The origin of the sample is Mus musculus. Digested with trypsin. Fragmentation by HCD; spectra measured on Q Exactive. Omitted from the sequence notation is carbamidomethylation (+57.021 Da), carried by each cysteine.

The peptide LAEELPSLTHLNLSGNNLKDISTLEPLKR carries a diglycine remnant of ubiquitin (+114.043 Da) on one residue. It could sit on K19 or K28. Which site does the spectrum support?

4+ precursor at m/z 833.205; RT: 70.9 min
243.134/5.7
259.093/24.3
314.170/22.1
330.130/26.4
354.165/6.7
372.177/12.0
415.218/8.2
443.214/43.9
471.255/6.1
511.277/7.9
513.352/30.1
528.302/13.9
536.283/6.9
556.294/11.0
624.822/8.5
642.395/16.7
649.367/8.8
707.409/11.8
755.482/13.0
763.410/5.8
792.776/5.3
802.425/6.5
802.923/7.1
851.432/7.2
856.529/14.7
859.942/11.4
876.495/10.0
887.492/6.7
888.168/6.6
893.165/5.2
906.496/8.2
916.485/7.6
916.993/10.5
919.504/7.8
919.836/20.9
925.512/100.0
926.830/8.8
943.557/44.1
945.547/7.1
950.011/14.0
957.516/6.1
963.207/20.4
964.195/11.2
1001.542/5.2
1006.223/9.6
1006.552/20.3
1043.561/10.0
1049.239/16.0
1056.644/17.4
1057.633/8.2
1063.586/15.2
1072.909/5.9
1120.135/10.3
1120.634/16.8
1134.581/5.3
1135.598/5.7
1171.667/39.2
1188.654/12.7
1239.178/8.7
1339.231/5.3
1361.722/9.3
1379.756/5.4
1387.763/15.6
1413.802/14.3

Looking at y4+ at 513.352, y8+ at 943.557 and y10+ at 1171.667, the match is with K19, not with K28. The peptide is LAEELPSLTHLNLSGNNLK(gg)DISTLEPLKR; the site is K19.

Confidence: high
Ions assigned: y24+++ 925.512, y8+ 943.557, b4+ 443.214, y10+ 1171.667, y4+ 513.352, AEE internal 330.130, EE internal 259.093, b3+ 314.170, y25+++ 963.207, y17++ 1006.552, y9+ 1056.644, y19++ isotope 1120.634, y5+ 642.395, y27+++ 1049.239, y24++ 1387.763, y18++ 1063.586, y7+ 856.529, y11+ 1413.802, y16++ 950.011, a5+ 528.302, y6+ 755.482, y20++ 1188.654, EEL internal 372.177, y11++ 707.409, b5+ 556.294, y19++ 1120.135, y26+++ 1006.223, PSLTHL internal 649.367, y21++ 1239.178, y15++ 906.496, a4+ 415.218, PSLTH internal 536.283, EEL-H2O internal 354.165, LK(gg)D internal 471.255, y28+++ 1072.909, EL internal 243.134, y23++ 1339.231, y20+++ 792.776, y23+++ 893.165